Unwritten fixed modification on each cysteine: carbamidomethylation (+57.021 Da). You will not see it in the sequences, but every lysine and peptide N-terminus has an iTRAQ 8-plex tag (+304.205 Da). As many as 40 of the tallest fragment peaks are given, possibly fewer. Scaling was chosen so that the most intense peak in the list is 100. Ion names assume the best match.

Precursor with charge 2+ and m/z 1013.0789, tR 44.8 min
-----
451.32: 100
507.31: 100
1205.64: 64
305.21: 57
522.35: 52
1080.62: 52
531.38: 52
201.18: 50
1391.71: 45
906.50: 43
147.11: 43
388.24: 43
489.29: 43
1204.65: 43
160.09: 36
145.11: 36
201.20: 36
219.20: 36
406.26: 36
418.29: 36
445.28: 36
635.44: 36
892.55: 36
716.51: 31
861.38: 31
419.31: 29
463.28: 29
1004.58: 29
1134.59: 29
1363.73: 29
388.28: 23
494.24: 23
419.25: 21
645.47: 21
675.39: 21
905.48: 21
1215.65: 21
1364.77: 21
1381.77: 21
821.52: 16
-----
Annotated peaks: cleaved tag at 305.21; b1 at 406.26; y1 at 451.32; b2-H2O at 489.29; b2 at 507.31; y2 at 522.35; y3 at 635.44; b4 at 675.39; y4 at 821.52; y5 at 892.55; b6 at 905.48; precursor-NH3(2+) at 1004.58; b9 at 1204.65
Candidates:
1. TTPATELDAWLAK | confident, 99%
Elemental formula: C78[13C]14H149N21[15N]2O27; Monoisotopic mass: 2024.1404 Da; Mass error: +1.4 ppm; Protein's organism: Mus musculus; Precursor neutral mass: 2024.143 Da

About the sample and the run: Species: Mus musculus. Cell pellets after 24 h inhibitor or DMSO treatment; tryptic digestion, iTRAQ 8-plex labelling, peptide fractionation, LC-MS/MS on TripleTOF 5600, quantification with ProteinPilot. Sample details: material: cultured fibroblast cells; time: 24 h treatment; medium: DMEM with 10% fetal bovine serum; mixed in run: normal NIH-3T3 and Ras-transformed NIH-3T3 cells treated with vehicle (DMSO), geldanamycin, PU-H71 or pochoxime A. Digestion enzyme: trypsin. Note that the instrument was TripleTOF 5600.